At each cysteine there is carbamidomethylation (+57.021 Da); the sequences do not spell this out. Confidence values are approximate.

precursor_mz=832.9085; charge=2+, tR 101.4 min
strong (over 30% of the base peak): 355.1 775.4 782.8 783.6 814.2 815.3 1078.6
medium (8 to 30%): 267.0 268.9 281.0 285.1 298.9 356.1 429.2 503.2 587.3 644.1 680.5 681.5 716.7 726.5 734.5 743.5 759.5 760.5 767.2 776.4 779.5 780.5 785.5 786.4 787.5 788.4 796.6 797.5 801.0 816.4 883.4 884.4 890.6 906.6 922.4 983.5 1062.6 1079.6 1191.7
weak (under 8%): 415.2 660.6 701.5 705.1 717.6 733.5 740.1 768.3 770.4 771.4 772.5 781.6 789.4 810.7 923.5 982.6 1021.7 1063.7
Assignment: TMLQIGVM(+15.99)PM(+15.99)LNER
Reliability: 99%
PTMs: oxidation on M8 and oxidation on M10 | Monoisotopic mass: 1663.8096 Da | Mass error: -4.3 ppm | Share of listed intensity explained: 26% | Organism: Homo sapiens
Ion assignments:
  782.8 y(13) 2+
  775.4 y(6)
  1078.6 y(9)
  1079.6 y(9) isotope
  922.4 y(7)
  776.4 y(6) isotope
  644.1 b(6)
  743.5 b(7)
  890.6 b(8)
  1191.7 y(10)
  587.3 b(5)
  726.5 b(7)-NH3
  923.5 y(7) isotope
  660.6 y(11) 2+
  1021.7 y(8)

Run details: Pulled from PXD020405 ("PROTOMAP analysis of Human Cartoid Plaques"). Origin (species): Homo sapiens. Sample conditions: material: carotid atherosclerotic plaque tissue; clinical group: carotid atherosclerosis; method: SDS-PAGE in-gel tryptic digest, label-free LC-MS/MS; fraction: gel band 22. Proteins were cut into peptides with trypsin. The peptide ions were fragmented by CID. Fragments were measured at unit resolution, so match them within 0.5 m/z.